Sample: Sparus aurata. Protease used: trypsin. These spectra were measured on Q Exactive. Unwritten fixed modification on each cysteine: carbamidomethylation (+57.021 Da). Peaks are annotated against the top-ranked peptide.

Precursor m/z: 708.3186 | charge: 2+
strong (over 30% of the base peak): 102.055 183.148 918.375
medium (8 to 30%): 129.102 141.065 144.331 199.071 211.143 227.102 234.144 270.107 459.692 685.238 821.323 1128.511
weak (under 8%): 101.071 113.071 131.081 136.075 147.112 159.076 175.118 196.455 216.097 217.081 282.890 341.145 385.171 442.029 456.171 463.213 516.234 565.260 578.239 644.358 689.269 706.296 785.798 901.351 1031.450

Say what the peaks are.
147.112 y1 +K
234.144 y2 +S
463.213 y4 +ND
578.239 y5 +D
706.296 y6 +Q
821.323 y7 +D
918.375 y8 +P
459.692 y8++
1031.450 y9 +L
516.234 y9++
1128.511 y10 +P
159.076 b2 +AS
385.171 b4 +EP
129.102 y1-H2O
689.269 y6-NH3
901.351 y8-NH3
141.065 b2-H2O
270.107 b3-H2O
131.081 a2
183.148 internal-PL-CO
199.071 internal-SE-H2O
211.143 internal-PL
217.081 internal-SE
227.102 internal-EP
341.145 internal-PDQ
456.171 internal-PDQD
685.238 internal-PDQDND
101.071 imm(Q)
102.055 imm(E)

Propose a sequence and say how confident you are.
1. ASEPLPDQDNDSK | very strong, 99%